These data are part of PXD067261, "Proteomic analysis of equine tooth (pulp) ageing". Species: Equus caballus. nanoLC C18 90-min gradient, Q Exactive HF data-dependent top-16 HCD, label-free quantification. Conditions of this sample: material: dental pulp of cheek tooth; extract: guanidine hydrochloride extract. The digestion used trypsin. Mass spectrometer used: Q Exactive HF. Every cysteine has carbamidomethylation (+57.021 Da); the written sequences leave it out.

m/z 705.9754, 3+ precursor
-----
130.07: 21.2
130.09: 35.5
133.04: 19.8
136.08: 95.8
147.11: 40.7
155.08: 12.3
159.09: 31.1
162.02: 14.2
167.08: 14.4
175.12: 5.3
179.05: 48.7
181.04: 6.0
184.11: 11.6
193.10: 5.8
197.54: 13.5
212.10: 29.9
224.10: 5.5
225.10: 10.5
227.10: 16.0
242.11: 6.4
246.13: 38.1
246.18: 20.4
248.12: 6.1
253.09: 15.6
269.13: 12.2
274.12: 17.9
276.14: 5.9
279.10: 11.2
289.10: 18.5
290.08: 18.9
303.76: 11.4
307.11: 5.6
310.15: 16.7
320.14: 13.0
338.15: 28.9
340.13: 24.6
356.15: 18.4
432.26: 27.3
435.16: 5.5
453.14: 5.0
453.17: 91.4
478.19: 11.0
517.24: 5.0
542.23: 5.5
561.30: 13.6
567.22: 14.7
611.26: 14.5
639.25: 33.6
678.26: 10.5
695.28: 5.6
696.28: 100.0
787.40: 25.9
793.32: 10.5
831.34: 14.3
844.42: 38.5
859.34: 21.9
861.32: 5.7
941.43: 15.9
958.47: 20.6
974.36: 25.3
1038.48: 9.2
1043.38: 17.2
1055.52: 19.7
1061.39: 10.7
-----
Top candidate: (ac)-ASHDWGYDSPNGPEEWVK - 99%
Mods: acetylation on the N-terminus | Elemental formula: C95H126N24O32 | Explained intensity: 73% | Neutral mass: 2114.904 Da | Order taken from the database: A1-H3, P13-E14
Peak identities: y1-NH3 = 130.09; Y immonium = 136.08; y1 = 147.11; internal GP = 155.08; W immonium = 159.09; internal PN-CO = 184.11; internal PN = 212.10; internal SH = 225.10; internal PE = 227.10; y2 = 246.18; internal HD = 253.09; internal PNG = 269.13; internal YD = 279.10; a3 = 310.15; b3 = 338.15; internal SHD = 340.13; internal PEE = 356.15; y3 = 432.26; b4-H2O = 435.16; b4 = 453.17; internal PEEW = 542.23; y4 = 561.30; a5 = 611.26; b5 = 639.25; b6-H2O = 678.26; b6 = 696.28; y6 = 787.40; a7 = 831.34; y7 = 844.42; b7 = 859.34; y8-NH3 = 941.43; y8 = 958.47; b8 = 974.36; y9-NH3 = 1038.48; b9-H2O = 1043.38; y9 = 1055.52; b9 = 1061.39